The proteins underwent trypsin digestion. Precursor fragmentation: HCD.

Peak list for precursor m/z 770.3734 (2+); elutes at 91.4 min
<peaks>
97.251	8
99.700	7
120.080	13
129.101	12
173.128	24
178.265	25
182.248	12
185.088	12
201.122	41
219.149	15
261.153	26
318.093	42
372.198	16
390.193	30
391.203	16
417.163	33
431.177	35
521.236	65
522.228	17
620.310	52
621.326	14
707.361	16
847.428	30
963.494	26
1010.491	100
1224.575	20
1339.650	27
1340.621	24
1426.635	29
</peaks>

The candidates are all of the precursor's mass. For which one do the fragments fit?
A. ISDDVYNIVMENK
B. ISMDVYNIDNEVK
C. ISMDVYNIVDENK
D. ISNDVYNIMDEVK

Best fit: A

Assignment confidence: very strong
Peak identities: y8 (1010.491) | y4 (521.236) | y5 (620.310) | internal SDD (318.093) | b2 (201.122) | b4 (431.177) | y7 (847.428) | y3 (390.193) | y12 (1426.635) | y2 (261.153) | a2 (173.128) | y10 (1224.575) | y1-H2O (129.101)